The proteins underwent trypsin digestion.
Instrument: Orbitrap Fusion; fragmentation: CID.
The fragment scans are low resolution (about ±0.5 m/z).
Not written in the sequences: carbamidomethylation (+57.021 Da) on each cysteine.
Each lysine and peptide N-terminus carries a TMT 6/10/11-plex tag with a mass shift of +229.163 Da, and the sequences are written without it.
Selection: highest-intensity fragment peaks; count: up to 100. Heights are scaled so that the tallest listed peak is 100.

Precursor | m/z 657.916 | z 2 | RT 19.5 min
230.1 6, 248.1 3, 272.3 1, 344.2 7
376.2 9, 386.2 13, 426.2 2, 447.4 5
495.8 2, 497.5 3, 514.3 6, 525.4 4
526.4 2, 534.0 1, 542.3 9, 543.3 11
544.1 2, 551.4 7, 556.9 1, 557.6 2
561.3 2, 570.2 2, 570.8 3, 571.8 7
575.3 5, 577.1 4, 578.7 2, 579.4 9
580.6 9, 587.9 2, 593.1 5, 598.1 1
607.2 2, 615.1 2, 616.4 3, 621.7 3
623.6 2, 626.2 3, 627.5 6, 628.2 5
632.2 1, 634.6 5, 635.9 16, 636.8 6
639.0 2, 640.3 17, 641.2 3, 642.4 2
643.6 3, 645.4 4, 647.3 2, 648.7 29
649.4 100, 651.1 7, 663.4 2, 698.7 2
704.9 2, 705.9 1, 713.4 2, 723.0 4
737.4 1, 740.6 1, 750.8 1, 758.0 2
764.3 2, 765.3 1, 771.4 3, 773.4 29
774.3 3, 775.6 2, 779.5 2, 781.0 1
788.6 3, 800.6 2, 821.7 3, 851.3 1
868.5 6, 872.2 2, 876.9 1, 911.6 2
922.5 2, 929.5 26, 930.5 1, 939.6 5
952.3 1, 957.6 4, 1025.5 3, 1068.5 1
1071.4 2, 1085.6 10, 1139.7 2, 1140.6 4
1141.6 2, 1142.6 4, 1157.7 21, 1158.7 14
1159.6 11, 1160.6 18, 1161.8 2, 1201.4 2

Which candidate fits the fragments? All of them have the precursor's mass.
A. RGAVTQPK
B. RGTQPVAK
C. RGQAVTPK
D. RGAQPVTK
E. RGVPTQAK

Answer: E
Matched b and y fragment ions: 6 for A, 10 for B, 7 for C, 7 for D and 12 for E.

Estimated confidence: firm, 99%
Explained peaks:
- 648.7: precursor-H2O^2+
- 773.4: y_5
- 929.5: y_7
- 386.2: b_1
- 376.2: y_1
- 542.3: b_3
- 514.3: a_3
- 868.5: b_6
- 939.6: b_7
- 575.3: y_3
- 447.4: y_2
- 525.4: b_3-NH3
- 774.3: y_5 M+1
- 922.5: b_7-NH3
- 930.5: y_7 M+1